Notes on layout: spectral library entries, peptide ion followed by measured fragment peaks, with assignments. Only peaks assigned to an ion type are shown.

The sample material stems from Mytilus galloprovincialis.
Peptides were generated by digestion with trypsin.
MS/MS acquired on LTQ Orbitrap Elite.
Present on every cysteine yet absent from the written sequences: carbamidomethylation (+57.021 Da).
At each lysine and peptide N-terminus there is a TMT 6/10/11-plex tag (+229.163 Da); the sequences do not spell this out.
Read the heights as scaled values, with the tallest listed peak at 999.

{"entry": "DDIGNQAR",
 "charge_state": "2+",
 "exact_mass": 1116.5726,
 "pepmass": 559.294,
 "m_z": [101.070,158.093,175.119,229.130,230.170,246.157,300.130,345.197,357.187,460.224,471.231,545.277,545.313,573.308,630.330,658.363,716.378,744.372,773.389,1117.577],
 "intensity": [303,269,657,91,977,114,121,213,98,999,92,236,72,351,575,808,177,511,376,570],
 "annotation": ["immonium Q","y1-NH3","y1","y2-NH3","tag ion","y2","int. GNQ","b1","y3-NH3","b2","y4-NH3","y5","a3","b3","b4","y6","a5","b5","y7","precursor"]}
Conf.: secure, 99%

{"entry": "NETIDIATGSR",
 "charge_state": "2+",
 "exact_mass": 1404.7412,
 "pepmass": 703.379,
 "m_z": [112.087,158.092,175.119,230.170,245.125,262.151,302.146,316.218,319.173,330.166,344.213,403.193,473.256,474.231,491.258,556.293,574.303,586.329,604.342,659.392,687.386,719.372,802.415,832.451,915.496,933.500,986.529,1062.541,1405.743],
 "intensity": [40,168,256,620,124,58,117,101,48,62,139,92,243,55,94,56,328,48,748,62,68,89,999,65,192,246,68,51,215],
 "annotation": ["immonium R-NH3","y1-NH3","y1","tag ion","y2-NH3","y2","y3-NH3","a1","y3","int. TID","b1","y4-NH3","b2","y5-NH3","y5","b3-H2O","b3","y6-H2O","y6","a4","b4","y7","b5","y8","b6","y9","b7","y10","precursor"]}
Conf.: secure, 99%

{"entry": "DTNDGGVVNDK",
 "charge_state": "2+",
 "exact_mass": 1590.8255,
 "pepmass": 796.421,
 "m_z": [230.170,345.197,376.276,418.249,446.244,491.302,532.291,560.288,605.344,657.297,675.315,704.413,732.333,789.358,803.476,860.431,888.425,917.525,987.494,1216.554,1247.636,1591.828],
 "intensity": [999,263,364,86,81,76,40,66,151,29,368,102,77,314,37,193,163,99,72,121,34,106],
 "annotation": ["tag ion","b1","y1","a2","b2","y2","a3","b3","y3","b4-H2O","b4","y4","b5","b6","y5","a7","b7","y7","b8","b10","y10","precursor"]}
Conf.: secure, 99%